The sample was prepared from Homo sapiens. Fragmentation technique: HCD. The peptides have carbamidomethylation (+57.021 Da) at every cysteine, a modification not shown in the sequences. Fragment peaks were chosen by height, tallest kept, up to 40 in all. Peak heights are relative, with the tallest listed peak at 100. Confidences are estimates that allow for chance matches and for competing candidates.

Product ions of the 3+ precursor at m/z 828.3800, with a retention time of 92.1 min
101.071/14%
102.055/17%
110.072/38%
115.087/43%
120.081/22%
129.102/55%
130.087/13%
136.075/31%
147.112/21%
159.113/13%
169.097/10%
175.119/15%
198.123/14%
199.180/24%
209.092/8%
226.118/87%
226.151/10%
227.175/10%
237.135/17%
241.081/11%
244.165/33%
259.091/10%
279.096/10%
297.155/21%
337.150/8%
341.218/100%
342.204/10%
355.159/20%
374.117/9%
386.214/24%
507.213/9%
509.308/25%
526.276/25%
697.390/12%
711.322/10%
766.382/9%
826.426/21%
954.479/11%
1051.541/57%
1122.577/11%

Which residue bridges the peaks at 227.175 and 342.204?
The interval measures 115.029 and matches aspartate (D), residue mass 115.027.

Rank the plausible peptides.
LLDYDEEEEPQAPQESTPAPPK
Confidence in the match: 90%

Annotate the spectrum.
147.112: y1; 244.165: y2; 341.218: y3; 509.308: y5; 697.390: y7; 826.426: y8; 954.479: y9; 1051.541: y10; 526.276: y10 2+; 1122.577: y11; 227.175: b2; 342.204: b3; 129.102: y1-H2O; 130.087: y1-NH3; 199.180: a2; 169.097: internal AP; 198.123: internal PQ-CO; 226.118: internal PQ; 241.081: internal EE-H2O; 259.091: internal EE; 279.096: internal DY; 297.155: internal PQA; 337.150: internal EPQ-H2O; 355.159: internal EPQ; 374.117: internal DEE; 101.071: imm. Q; 102.055: imm. E; 136.075: imm. Y

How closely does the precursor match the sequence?
With a calculated m/z of 828.3869, the error comes to -8.3 ppm.